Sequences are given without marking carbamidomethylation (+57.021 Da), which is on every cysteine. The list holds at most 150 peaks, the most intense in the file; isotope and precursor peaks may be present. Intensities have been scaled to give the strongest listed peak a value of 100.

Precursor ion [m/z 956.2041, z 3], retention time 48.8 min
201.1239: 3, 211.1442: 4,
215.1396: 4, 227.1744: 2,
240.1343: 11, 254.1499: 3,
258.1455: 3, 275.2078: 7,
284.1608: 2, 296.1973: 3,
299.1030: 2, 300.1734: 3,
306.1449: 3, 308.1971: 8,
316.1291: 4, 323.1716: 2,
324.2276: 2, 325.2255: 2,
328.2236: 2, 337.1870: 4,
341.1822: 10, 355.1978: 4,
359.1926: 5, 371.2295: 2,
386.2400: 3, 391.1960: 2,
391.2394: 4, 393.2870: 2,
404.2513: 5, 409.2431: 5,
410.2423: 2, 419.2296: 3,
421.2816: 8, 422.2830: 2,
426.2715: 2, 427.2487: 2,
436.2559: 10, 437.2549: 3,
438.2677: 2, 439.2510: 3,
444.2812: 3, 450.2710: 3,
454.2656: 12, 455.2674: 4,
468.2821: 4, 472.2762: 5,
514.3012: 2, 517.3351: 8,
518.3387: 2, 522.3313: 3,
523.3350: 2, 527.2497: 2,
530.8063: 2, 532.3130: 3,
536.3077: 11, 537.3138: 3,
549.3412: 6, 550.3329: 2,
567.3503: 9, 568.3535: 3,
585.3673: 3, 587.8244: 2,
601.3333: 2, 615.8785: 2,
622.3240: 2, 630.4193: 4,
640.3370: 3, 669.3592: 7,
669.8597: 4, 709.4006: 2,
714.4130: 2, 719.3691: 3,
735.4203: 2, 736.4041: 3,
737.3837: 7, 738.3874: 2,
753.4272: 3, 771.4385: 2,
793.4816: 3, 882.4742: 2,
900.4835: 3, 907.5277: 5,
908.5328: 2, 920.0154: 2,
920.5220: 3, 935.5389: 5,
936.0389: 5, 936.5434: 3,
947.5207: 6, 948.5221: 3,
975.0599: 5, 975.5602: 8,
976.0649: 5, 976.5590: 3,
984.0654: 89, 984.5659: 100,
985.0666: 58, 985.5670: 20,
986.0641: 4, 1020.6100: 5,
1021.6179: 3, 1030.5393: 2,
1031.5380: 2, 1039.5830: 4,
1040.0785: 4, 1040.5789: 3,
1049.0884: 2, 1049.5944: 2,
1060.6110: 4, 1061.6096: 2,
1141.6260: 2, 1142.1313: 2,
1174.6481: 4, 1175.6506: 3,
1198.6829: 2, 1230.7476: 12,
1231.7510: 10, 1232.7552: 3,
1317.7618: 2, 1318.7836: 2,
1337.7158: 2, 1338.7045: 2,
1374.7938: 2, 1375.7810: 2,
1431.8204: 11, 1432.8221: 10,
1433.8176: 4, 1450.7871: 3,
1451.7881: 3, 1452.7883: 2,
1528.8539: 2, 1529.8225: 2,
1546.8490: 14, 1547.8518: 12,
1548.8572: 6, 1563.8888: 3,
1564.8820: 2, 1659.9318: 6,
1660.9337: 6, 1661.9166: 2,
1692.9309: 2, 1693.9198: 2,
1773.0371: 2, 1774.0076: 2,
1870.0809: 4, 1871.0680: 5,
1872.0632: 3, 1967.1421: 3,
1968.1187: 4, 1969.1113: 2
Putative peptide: GTVTLLWEPPLIDGGSPIINYIIEKK (prob. 99%)
Modified residues: none
Molecular formula: C135H216N30O38
Theoretical neutral mass: 2865.5892 Da
Error: +0.4 ppm
Bonds covered: 20 of 25
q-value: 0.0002
Neutral mass: 2865.590 Da
Peaks accounted for: int(TV) = 201.1239 | int(PL) = 211.1442 | int(TL) = 215.1396 | int(LL) = 227.1744 | b3-H2O = 240.1343 | b3 = 258.1455 | y2 = 275.2078 | int(LW) = 300.1734 | int(PPL) = 308.1971 | int(WE) = 316.1291 | int(PLI) = 324.2276 | int(TLL) = 328.2236 | b4-H2O = 341.1822 | int(GSPI) = 355.1978 | b4 = 359.1926 | int(IEK) = 371.2295 | y3-H2O = 386.2400 | int(INY) = 391.1960 | y3 = 404.2513 | int(PPLI) = 421.2816 | int(PPLI) isotope = 422.2830 | a5 = 444.2812 | y7++ = 454.2656 | b5 = 472.2762 | int(TLLW) = 514.3012 | y4 = 517.3351 | y4 isotope = 518.3387 | int(PPLID) = 536.3077 | int(PPLID) isotope = 537.3138 | y9++ = 567.3503 | b6 = 585.3673 | int(PIINY) = 601.3333 | y10++ = 615.8785 | y5 = 630.4193 | b7-H2O = 753.4272 | b7 = 771.4385 | y6 = 793.4816 | b8-H2O = 882.4742 | b8 = 900.4835 | y7 = 907.5277 | y7 isotope = 908.5328 | y17++ = 935.5389 | y17++ isotope = 936.0389 | y17++ 2nd isotope = 936.5434 | y18-H2O++ = 975.0599 | y18-NH3++ = 975.5602 | y18-NH3++ isotope = 976.0649 | y18-NH3++ 2nd isotope = 976.5590 | y18++ = 984.0654 | y18++ isotope = 984.5659 | y18++ 2nd isotope = 985.0666 | y18++ 3rd isotope = 985.5670 | y8 = 1020.6100 | y8 isotope = 1021.6179 | y19-H2O++ = 1039.5830 | y19-H2O++ isotope = 1040.0785 | y19-H2O++ 2nd isotope = 1040.5789 | y20++ = 1141.6260 | y20++ isotope = 1142.1313 | y10 = 1230.7476 | y10 isotope = 1231.7510 | y10 2nd isotope = 1232.7552 | y12 = 1374.7938 | y13 = 1431.8204 | y13 isotope = 1432.8221 | y13 2nd isotope = 1433.8176 | y14-NH3 = 1529.8225 | y14 = 1546.8490 | y14 isotope = 1547.8518 | y14 2nd isotope = 1548.8572 | y15 = 1659.9318 | y15 isotope = 1660.9337 | y17 = 1870.0809

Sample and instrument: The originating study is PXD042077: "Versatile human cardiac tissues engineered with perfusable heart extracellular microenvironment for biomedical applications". Material from Sus scrofa domesticus was analysed. Experimental condition: material: decellularized heart extracellular matrix hydrogel. Digestion was done with trypsin. Instrument: Q Exactive HF, HCD.